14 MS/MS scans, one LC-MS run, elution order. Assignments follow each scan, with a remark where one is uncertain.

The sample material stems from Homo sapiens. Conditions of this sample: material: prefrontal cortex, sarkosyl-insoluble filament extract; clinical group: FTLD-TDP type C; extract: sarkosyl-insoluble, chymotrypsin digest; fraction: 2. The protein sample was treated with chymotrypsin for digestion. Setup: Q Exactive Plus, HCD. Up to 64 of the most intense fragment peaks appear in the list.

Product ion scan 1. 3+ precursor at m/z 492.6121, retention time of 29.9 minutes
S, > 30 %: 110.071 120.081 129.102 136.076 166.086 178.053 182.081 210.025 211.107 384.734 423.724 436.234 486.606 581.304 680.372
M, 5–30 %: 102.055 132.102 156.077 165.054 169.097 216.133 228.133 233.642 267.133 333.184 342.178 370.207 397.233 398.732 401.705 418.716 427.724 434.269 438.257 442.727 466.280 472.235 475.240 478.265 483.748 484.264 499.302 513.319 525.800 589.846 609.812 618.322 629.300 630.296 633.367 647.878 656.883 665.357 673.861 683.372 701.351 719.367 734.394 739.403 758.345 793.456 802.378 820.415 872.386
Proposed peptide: LN(-nh3)SKKEIVDRKY (0.75)
Ion assignments: {"182.081": "y1", "466.280": "y3", "233.642": "y3^2+", "581.304": "y4", "680.372": "y5", "793.456": "y6", "397.233": "y6^2+", "525.800": "y8^2+", "589.846": "y9^2+", "633.367": "y10^2+", "211.107": "b2", "683.372": "b6", "398.732": "b7^2+", "647.878": "b11^2+", "665.357": "b6-H2O", "333.184": "b6-H2O^2+", "486.606": "p-H2O^3+", "499.302": "int. VDRK", "102.055": "imm(E)", "136.076": "imm(Y)"}

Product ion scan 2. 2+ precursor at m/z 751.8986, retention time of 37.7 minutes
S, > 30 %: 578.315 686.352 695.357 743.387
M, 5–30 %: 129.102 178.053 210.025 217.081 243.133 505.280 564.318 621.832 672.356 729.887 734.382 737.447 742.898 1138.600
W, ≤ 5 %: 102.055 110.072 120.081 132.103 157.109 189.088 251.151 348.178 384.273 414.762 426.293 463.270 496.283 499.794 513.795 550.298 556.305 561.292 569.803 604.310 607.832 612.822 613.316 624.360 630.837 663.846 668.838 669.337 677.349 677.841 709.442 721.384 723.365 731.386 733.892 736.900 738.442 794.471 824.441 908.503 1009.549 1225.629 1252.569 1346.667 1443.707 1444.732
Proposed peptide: RIRSQIGNTESEL (0.99)
Elemental formula: C61H107N21O23; Error: -1.5 ppm; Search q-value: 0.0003
Ion assignments: {"132.103": "y1", "348.178": "y3", "426.293": "b3", "463.270": "b8^2+", "513.795": "b9^2+", "578.315": "b10^2+", "621.832": "b11^2+", "686.352": "b12^2+", "243.133": "y2-H2O", "624.360": "b5-NH3", "737.447": "b6-NH3", "794.471": "b7-NH3", "908.503": "b8-NH3", "1009.549": "b9-NH3", "505.280": "b9-NH3^2+", "1138.600": "b10-NH3", "569.803": "b10-NH3^2+", "1225.629": "b11-NH3", "612.822": "b11-H2O^2+", "613.316": "b11-NH3^2+", "677.349": "b12-H2O^2+", "677.841": "b12-NH3^2+", "742.898": "p-H2O^2+", "743.387": "p-NH3^2+", "189.088": "int. ES-CO", "217.081": "int. ES", "102.055": "imm(E)"}

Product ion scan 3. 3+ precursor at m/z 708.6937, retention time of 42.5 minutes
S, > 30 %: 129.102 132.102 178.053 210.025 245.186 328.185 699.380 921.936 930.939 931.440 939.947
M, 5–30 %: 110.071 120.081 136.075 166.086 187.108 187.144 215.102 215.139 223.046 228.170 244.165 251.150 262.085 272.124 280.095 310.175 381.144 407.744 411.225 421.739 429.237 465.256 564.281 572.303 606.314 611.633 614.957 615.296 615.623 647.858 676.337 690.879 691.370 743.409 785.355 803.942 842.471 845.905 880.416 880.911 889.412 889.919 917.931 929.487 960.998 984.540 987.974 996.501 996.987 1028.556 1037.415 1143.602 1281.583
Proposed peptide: VKKGENSVSVDGKC(cam)SDSTLL as its M+1 isotope (0.98)
Elemental formula: C87H151N25O34S; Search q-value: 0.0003
Ion assignments: {"132.102": "y1", "245.186": "y2", "1281.583": "y12", "228.170": "b2", "743.409": "b7", "842.471": "b8", "421.739": "b8^2+", "465.256": "b9^2+", "1143.602": "b11", "572.303": "b11^2+", "845.905": "b16^2+", "889.412": "b17^2+", "939.947": "b18^2+", "880.416": "b17-H2O^2+", "880.911": "b17-NH3^2+", "930.939": "b18-H2O^2+", "931.440": "b18-NH3^2+", "987.974": "b19-NH3^2+", "187.108": "int. SV", "187.144": "int. TL-CO", "215.102": "int. VD", "215.139": "int. TL", "272.124": "int. VDG", "889.919": "b17^2+ M+1"}

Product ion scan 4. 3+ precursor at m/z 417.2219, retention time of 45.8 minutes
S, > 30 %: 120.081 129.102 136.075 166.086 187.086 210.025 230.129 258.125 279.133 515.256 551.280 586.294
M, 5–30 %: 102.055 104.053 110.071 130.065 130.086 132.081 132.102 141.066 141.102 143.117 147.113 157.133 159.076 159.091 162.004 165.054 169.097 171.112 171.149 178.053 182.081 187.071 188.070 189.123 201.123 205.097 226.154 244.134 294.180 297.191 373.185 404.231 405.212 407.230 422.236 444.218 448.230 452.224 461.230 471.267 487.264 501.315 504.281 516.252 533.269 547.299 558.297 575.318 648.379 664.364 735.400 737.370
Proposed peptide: DTRAAALEQFK (0.99)
Elemental formula: C54H88N16O18; Error: -1.9 ppm; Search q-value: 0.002
Ion assignments: {"147.113": "y1", "294.180": "y2", "422.236": "y3", "551.280": "y4", "664.364": "y5", "735.400": "y6", "373.185": "b3", "444.218": "b4", "515.256": "b5", "586.294": "b6", "129.102": "y1-H2O", "130.086": "y1-NH3", "404.231": "y3-H2O", "405.212": "y3-NH3", "533.269": "y4-H2O", "487.264": "a5", "558.297": "a6", "102.055": "imm(E)", "120.081": "imm(F)"}

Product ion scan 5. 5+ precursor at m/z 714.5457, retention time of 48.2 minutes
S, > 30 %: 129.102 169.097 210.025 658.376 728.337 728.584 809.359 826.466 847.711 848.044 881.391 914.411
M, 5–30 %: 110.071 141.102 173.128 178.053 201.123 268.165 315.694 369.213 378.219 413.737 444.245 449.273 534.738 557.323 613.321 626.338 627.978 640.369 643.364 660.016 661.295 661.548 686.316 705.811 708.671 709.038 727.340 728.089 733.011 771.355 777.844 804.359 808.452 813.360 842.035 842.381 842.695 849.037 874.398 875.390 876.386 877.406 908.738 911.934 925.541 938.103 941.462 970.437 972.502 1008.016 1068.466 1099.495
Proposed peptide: LSKDLTPAVTDNDEADKKAGQATEGHC(cam)PRQQW as its M+2 isotope (0.98)
Elemental formula: C149H236N46O54S; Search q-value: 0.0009
Ion assignments: {"874.398": "y6", "1068.466": "y8", "534.738": "y8^2+", "777.844": "y13^2+", "813.360": "y14^2+", "877.406": "y15^2+", "941.462": "y16^2+", "627.978": "y16^3+", "733.011": "y19^3+", "771.355": "y20^3+", "809.359": "y21^3+", "847.711": "y22^3+", "881.391": "y23^3+", "914.411": "y24^3+", "938.103": "y25^3+", "970.437": "y26^3+", "201.123": "b2", "444.245": "b4", "557.323": "b5", "658.376": "b6", "378.219": "b7^2+", "826.466": "b8", "413.737": "b8^2+", "925.541": "b9", "804.359": "y14-H2O^2+", "640.369": "b6-H2O", "369.213": "b7-H2O^2+", "808.452": "b8-H2O", "173.128": "a2", "141.102": "int. PA-CO", "169.097": "int. PA", "268.165": "int. PAV", "110.071": "imm(H)", "848.044": "y22^3+ M+1"}

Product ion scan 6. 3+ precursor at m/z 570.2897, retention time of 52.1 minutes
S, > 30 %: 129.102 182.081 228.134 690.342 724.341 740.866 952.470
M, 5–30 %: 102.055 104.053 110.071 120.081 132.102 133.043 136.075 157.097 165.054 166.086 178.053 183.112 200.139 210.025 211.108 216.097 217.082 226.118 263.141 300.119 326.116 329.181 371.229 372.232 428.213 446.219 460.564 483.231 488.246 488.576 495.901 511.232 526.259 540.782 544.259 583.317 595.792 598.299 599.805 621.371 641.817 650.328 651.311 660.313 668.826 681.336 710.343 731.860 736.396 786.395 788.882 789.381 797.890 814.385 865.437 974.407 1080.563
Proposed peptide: LNTPSDKSEDGRLIY as its M+1 isotope (0.99)
Elemental formula: C73H118N20O27; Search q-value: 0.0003
Ion assignments: {"182.081": "y1", "621.371": "y5", "736.396": "y6", "865.437": "y7", "952.470": "y8", "1080.563": "y9", "540.782": "y9^2+", "598.299": "y10^2+", "641.817": "y11^2+", "690.342": "y12^2+", "460.564": "y12^3+", "740.866": "y13^2+", "797.890": "y14^2+", "228.134": "b2", "329.181": "b3", "681.336": "y12-H2O^2+", "731.860": "y13-H2O^2+", "788.882": "y14-H2O^2+", "789.381": "y14-NH3^2+", "211.108": "b2-NH3", "200.139": "a2", "216.097": "int. NT", "217.082": "int. SE", "300.119": "int. PSD", "428.213": "int. PSDK", "102.055": "imm(E)", "136.075": "imm(Y)"}

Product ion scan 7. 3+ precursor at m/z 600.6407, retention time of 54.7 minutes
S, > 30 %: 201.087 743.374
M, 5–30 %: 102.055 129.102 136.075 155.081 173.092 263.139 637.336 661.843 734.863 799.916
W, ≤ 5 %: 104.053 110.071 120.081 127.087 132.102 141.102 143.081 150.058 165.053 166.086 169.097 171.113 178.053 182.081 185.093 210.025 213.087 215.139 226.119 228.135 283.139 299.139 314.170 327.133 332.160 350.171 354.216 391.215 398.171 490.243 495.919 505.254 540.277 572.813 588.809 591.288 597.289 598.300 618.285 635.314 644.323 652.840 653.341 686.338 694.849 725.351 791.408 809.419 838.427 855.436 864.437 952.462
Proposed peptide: AEIPDETLRRPGGPQY as its M+1 isotope (0.99)
Elemental formula: C78H123N23O26; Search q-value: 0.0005
Ion assignments: {"182.081": "y1", "618.285": "y6", "572.813": "y10^2+", "637.336": "y11^2+", "694.849": "y12^2+", "743.374": "y13^2+", "495.919": "y13^3+", "799.916": "y14^2+", "864.437": "y15^2+", "201.087": "b2", "314.170": "b3", "809.419": "b15^2+", "686.338": "y12-NH3^2+", "734.863": "y13-NH3^2+", "791.408": "y14-NH3^2+", "855.436": "y15-H2O^2+", "173.092": "a2", "127.087": "int. PG-CO", "155.081": "int. PG", "185.093": "int. PD-CO", "213.087": "int. PD", "215.139": "int. TL", "226.119": "int. PQ", "283.139": "int. GPQ", "102.055": "imm(E)", "136.075": "imm(Y)"}

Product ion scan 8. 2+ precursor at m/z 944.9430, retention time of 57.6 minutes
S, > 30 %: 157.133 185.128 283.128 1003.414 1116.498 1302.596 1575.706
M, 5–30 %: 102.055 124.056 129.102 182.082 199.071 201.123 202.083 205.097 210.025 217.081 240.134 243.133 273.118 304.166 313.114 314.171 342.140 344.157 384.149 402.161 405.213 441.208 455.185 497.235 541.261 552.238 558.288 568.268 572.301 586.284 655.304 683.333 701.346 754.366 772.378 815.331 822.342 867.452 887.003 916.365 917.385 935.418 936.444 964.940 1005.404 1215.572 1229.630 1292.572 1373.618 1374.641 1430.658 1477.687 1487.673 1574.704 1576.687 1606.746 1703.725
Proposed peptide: ALESGGASVISTRC(cam)SETY as its M+1 isotope (0.99)
Elemental formula: C77H126N22O31S; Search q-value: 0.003
Ion assignments: {"182.082": "y1", "283.128": "y2", "815.331": "y6", "916.365": "y7", "1003.414": "y8", "1116.498": "y9", "1215.572": "y10", "1302.596": "y11", "1373.618": "y12", "1430.658": "y13", "1487.673": "y14", "1574.704": "y15", "1703.725": "y16", "185.128": "b2", "314.171": "b3", "586.284": "b7", "772.378": "b9", "1229.630": "b13", "497.235": "b6-H2O", "568.268": "b7-H2O", "655.304": "b8-H2O", "754.366": "b9-H2O", "867.452": "b10-H2O", "157.133": "a2", "558.288": "a7", "935.418": "p-H2O^2+", "199.071": "int. ES-H2O", "201.123": "int. IS", "202.083": "int. SGG", "217.081": "int. ES", "243.133": "int. LE", "273.118": "int. SGGA", "102.055": "imm(E)", "1575.706": "y15 M+1"}

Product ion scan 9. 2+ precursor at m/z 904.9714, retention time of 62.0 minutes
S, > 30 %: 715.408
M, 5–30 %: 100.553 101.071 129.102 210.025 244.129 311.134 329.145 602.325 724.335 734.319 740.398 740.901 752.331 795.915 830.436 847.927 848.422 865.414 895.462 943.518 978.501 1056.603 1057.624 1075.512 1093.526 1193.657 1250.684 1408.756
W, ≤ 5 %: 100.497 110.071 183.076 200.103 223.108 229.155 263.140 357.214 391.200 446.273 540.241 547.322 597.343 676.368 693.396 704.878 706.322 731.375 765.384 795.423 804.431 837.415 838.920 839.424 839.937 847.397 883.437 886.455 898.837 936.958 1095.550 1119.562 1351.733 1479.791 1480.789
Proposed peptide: EAQAGTGHIIDPATSARL as its M+1 isotope (0.99)
Elemental formula: C76H126N24O27; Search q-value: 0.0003
Ion assignments: {"446.273": "y4", "547.322": "y5", "715.408": "y7", "830.436": "y8", "943.518": "y9", "1056.603": "y10", "1193.657": "y11", "1250.684": "y12", "1351.733": "y13", "676.368": "y13^2+", "1408.756": "y14", "704.878": "y14^2+", "1479.791": "y15", "740.398": "y15^2+", "804.431": "y16^2+", "839.937": "y17^2+", "329.145": "b3", "752.331": "b8", "865.414": "b9", "978.501": "b10", "1093.526": "b11", "838.920": "b17^2+", "795.423": "y16-H2O^2+", "795.915": "y16-NH3^2+", "183.076": "b2-H2O", "311.134": "b3-H2O", "540.241": "b6-H2O", "734.319": "b8-H2O", "847.397": "b9-H2O", "1075.512": "b11-H2O", "724.335": "a8", "837.415": "a9", "895.462": "p-H2O^2+", "200.103": "int. AQ", "101.071": "imm(Q)", "110.071": "imm(H)", "740.901": "y15^2+ M+1", "839.424": "b17^2+ M+1", "1480.789": "y15 M+1"}

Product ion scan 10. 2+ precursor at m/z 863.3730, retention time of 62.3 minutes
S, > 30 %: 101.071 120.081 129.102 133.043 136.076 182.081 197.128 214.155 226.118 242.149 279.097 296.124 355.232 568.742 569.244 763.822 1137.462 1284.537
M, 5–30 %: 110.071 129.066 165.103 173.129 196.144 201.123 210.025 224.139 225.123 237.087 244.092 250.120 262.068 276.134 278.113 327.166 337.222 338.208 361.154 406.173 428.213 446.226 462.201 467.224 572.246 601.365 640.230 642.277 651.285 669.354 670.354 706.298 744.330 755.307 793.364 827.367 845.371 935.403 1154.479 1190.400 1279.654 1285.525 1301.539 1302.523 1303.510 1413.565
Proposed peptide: QLLC(cam)EGHNSDFQNY as its M+1 isotope (0.90)
Elemental formula: C73H105N21O26S; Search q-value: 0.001
Ion assignments: {"182.081": "y1", "296.124": "y2", "242.149": "b2", "355.232": "b3", "1154.479": "b10", "1301.539": "b11", "651.285": "b11^2+", "278.113": "y2-H2O", "279.097": "y2-NH3", "406.173": "y3-H2O", "755.307": "y6-H2O", "224.139": "b2-H2O", "225.123": "b2-NH3", "337.222": "b3-H2O", "338.208": "b3-NH3", "935.403": "b8-NH3", "1137.462": "b10-NH3", "568.742": "b10-H2O^2+", "569.244": "b10-NH3^2+", "1284.537": "b11-NH3", "642.277": "b11-H2O^2+", "706.298": "b12-H2O^2+", "763.822": "b13-NH3^2+", "101.071": "a1", "214.155": "a2", "276.134": "int. FQ", "110.071": "imm(H)", "120.081": "imm(F)", "133.043": "imm(C(cam))", "136.076": "imm(Y)"}

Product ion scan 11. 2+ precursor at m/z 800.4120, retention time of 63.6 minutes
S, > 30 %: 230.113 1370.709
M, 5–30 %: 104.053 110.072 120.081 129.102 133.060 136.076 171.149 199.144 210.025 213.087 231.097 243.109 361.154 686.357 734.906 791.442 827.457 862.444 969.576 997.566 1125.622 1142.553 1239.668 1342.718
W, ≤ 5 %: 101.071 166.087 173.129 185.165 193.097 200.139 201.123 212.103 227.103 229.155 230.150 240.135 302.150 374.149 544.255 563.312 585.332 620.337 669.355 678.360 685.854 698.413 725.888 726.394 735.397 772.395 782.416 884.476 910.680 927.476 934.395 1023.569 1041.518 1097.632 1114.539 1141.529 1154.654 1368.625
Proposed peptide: VVTERIEGIQNMPN (0.99)
Elemental formula: C67H114N20O23S; Error: +0.5 ppm; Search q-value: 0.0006
Ion assignments: {"133.060": "y1", "230.113": "y2", "361.154": "y3", "199.144": "b2", "585.332": "b5", "698.413": "b6", "827.457": "b7", "884.476": "b8", "997.566": "b9", "1125.622": "b10", "563.312": "b10^2+", "1239.668": "b11", "620.337": "b11^2+", "1370.709": "b12", "685.854": "b12^2+", "212.103": "y2-H2O", "213.087": "y2-NH3", "171.149": "a2", "969.576": "a9", "1097.632": "a10", "1342.718": "a12", "173.129": "int. VT-CO", "201.123": "int. VT", "231.097": "int. TE", "243.109": "int. QN", "374.149": "int. QNM", "101.071": "imm(Q)", "104.053": "imm(M)", "686.357": "b12^2+ M+1"}

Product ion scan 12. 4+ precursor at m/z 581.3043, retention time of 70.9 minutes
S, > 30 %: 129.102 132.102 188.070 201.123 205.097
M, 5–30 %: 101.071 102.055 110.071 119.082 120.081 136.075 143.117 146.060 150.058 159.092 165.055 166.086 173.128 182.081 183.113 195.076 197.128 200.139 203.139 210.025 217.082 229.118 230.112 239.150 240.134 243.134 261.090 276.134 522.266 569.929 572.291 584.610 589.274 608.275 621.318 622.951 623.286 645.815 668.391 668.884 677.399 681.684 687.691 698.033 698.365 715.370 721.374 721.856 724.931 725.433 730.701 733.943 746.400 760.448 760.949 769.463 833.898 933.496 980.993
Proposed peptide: TQKAKVGELKDDDFERISEL as its M+1 isotope (0.60)
Ion assignments: {"132.102": "y1", "746.400": "y6", "698.033": "y18^3+", "230.112": "b2", "687.691": "b18^3+", "730.701": "b19^3+", "243.134": "y2-H2O", "101.071": "imm(Q)", "102.055": "imm(E)", "120.081": "imm(F)", "698.365": "y18^3+ M+1"}

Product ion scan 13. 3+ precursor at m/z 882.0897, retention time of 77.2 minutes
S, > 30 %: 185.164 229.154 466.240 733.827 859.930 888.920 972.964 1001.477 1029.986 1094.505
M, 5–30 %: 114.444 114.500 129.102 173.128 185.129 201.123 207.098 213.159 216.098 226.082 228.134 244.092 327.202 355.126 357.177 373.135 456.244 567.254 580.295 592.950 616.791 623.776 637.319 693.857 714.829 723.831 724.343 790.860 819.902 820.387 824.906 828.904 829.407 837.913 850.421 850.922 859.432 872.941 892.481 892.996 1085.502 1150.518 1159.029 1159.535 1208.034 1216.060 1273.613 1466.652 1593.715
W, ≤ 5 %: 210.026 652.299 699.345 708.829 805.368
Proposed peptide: VLNEEGGPAPVC(cam)SLEAERGPDGRSF as its M+1 isotope (0.90)
Elemental formula: C111H175N33O40S; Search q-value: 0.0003
Ion assignments: {"466.240": "y4", "790.860": "y14^2+", "888.920": "y16^2+", "972.964": "y18^2+", "1001.477": "y19^2+", "1029.986": "y20^2+", "1094.505": "y21^2+", "1159.029": "y22^2+", "1216.060": "y23^2+", "213.159": "b2", "327.202": "b3", "456.244": "b4", "1085.502": "y21-H2O^2+", "1150.518": "y22-NH3^2+", "185.164": "a2", "173.128": "int. SL-CO", "201.123": "int. SL", "216.098": "int. NE-CO", "226.082": "int. NE-H2O", "228.134": "int. LN", "244.092": "int. NE", "355.126": "int. NEE-H2O", "357.177": "int. LNE", "373.135": "int. NEE", "1159.535": "y22^2+ M+1"}

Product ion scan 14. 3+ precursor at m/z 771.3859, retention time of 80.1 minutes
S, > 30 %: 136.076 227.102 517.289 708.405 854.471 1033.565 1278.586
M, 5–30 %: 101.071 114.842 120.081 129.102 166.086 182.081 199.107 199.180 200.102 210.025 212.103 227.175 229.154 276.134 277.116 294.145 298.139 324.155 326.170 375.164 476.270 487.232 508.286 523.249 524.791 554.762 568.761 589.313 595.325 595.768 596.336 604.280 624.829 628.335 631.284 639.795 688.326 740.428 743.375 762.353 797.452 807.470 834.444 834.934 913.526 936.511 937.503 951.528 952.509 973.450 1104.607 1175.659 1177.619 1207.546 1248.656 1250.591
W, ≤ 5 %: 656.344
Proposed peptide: LRTSC(cam)GSPNYAAPEVISGRLY as its M+1 isotope (0.99)
Elemental formula: C100H159N29O32S; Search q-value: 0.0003
Ion assignments: {"182.081": "y1", "508.286": "y4", "595.325": "y5", "708.405": "y6", "807.470": "y7", "936.511": "y8", "1033.565": "y9", "517.289": "y9^2+", "1104.607": "y10", "1175.659": "y11", "762.353": "b7", "973.450": "b9", "487.232": "b9^2+", "568.761": "b10^2+", "1207.546": "b11", "604.280": "b11^2+", "1278.586": "b12", "639.795": "b12^2+", "688.326": "b13^2+", "595.768": "b11-NH3^2+", "631.284": "b12-NH3^2+", "1250.591": "a12", "199.107": "int. PE-CO", "212.103": "int. PN", "227.102": "int. PE", "298.139": "int. APE", "326.170": "int. PEV", "375.164": "int. PNY", "136.076": "imm(Y)"}